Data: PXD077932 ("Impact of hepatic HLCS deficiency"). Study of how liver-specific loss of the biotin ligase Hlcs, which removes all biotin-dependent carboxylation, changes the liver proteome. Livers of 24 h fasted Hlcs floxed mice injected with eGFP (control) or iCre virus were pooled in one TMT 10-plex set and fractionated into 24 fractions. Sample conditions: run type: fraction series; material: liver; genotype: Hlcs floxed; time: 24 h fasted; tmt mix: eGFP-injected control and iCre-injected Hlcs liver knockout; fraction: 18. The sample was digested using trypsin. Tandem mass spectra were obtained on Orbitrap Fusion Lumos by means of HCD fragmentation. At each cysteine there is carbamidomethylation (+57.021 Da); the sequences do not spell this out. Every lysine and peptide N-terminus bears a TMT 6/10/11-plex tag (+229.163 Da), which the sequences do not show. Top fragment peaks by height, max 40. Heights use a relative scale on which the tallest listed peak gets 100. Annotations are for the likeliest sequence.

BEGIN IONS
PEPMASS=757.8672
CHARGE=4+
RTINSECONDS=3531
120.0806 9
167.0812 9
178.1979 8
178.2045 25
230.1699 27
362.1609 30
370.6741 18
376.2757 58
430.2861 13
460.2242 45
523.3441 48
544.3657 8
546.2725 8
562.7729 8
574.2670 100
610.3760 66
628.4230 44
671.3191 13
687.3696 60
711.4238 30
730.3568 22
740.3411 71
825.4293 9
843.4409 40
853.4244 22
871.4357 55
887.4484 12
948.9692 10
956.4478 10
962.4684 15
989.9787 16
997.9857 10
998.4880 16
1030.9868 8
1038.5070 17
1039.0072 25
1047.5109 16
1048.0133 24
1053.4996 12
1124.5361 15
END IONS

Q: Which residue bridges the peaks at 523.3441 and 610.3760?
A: gap=87.0319; residue=serine (S); residue mass=87.0320

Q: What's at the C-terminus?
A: That is lysine (K).

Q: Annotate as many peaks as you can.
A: y1 +K (376.28), y2 +F (523.34), y3 +S (610.38), y4 +T (711.42), y15 2+ (1030.99), b2 +DD (460.22), b3 +N (574.27), b4 +P (671.32), b6 +SL (871.44), b15 2+ (962.47), b16 2+ +A (997.99), b5-H2O (740.34), b6-H2O (853.42), a3 (546.27), a6 (843.44), Imm-F (120.08), intact tag (230.17), b16 2+ M+1 (998.49)

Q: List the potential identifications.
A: DDNPSLPPFERPEAEAM(diox)CTSFK
Match confidence: fairly high
Other contenders: none

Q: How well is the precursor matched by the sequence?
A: That is an error of +1.2 ppm, since the calculated m/z is 757.8663.

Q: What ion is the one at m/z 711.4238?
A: The peak at m/z 711.4238 comes from y4, that is, the last 4 residues (TSFK), charge 1+.

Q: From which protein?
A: Albumin (Alb, P07724), residues 131 to 152.

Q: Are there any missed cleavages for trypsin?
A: Zero missed sites.